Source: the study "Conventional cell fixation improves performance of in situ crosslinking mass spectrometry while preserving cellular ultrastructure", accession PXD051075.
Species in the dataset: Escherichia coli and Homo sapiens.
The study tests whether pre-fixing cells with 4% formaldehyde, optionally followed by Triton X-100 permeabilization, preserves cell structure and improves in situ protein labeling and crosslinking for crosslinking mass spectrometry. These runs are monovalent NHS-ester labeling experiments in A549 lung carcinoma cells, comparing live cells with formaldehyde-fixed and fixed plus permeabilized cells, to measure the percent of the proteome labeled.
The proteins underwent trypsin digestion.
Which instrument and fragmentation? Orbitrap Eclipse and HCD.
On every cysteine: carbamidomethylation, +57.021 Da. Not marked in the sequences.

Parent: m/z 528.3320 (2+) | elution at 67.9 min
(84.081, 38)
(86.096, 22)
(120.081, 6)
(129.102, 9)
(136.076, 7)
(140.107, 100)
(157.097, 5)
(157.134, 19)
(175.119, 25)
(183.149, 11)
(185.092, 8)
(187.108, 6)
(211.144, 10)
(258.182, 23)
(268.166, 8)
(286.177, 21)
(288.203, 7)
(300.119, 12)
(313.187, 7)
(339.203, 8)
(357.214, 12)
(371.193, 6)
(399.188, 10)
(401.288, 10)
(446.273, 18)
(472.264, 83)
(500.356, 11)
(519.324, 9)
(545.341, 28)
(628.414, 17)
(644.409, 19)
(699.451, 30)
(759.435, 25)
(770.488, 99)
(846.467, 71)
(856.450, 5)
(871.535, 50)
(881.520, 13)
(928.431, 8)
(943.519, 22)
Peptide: K[Propionyl]TAAQVLIR - 80% or [Propionyl]-KTAAQVLIR - 10%
The peaks do not settle the modification site.
Protein's organism: Homo sapiens
Neutral mass: 1054.649 Da
Interpreted peaks (first sequence): 86.10 -> immonium L/I | 157.13 -> a1 | 175.12 -> y1 | 258.18 -> a2 | 268.17 -> b2-18 | 286.18 -> b2 | 288.20 -> y2 | 339.20 -> b3-18 | 357.21 -> b3 | 401.29 -> y3 | 500.36 -> y4 | 519.32 -> precursor-18^2 | 628.41 -> y5 | 699.45 -> y6 | 770.49 -> y7 | 871.54 -> y8